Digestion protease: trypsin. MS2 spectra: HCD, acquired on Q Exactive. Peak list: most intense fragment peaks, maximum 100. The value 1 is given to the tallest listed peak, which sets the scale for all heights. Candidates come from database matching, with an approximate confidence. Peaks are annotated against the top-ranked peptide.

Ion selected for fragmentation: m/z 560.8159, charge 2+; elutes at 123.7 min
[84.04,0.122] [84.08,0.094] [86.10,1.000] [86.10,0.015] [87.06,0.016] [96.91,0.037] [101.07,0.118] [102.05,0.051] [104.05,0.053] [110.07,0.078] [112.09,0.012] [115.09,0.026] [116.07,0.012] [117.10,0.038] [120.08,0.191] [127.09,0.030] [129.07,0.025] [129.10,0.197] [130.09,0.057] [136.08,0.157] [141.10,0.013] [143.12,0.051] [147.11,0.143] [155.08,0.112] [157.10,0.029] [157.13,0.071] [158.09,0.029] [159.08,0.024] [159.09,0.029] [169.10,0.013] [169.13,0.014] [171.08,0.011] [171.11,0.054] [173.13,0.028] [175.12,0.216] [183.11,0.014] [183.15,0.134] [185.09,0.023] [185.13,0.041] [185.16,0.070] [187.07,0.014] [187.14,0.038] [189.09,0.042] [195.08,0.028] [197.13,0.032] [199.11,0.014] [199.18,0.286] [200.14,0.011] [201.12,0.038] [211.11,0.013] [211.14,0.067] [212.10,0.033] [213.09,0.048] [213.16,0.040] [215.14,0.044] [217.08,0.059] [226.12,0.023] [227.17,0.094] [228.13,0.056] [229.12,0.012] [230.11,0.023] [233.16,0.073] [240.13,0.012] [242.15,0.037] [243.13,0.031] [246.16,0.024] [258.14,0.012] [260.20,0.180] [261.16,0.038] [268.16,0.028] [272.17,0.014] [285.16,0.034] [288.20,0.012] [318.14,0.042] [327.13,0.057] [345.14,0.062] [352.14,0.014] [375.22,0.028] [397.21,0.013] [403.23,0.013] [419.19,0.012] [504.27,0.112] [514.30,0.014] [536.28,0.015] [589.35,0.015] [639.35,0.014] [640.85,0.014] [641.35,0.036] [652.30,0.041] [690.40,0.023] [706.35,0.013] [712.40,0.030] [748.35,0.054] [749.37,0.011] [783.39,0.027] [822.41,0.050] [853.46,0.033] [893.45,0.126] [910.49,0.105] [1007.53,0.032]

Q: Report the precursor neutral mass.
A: It comes to 1119.617 Da, via (m/z − 1.00728) × 2.

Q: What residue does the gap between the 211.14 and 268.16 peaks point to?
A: For a gap of 57.02, the match is glycine (G), with residue mass 57.02.

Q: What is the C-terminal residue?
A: Residue: lysine (K).

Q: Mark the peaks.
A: 84.08 [immonium K-17] | 86.10 [immonium L/I] | 129.10 [y1-18] | 130.09 [y1-17] | 136.08 [immonium Y] | 147.11 [y1] | 183.15 [a2] | 211.14 [b2] | 260.20 [y2] | 268.16 [b3] | 318.14 [internal PGY] | 375.22 [y3] | 419.19 [internal PGYT] | 504.27 [y9^2] | 589.35 [y5] | 690.40 [y6] | 853.46 [y7] | 910.49 [y8] | 1007.53 [y9]

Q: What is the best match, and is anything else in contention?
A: LPGYTTLDLK
Assignment confidence: 99%

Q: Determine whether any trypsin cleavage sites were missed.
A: No missed cleavages.

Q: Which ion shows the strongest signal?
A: The peak at m/z 86.10 is assigned to immonium L/I, which represents the immonium ion of leucine or isoleucine.

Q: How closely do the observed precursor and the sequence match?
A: We calculate m/z 560.8161, so the error is -0.3 ppm.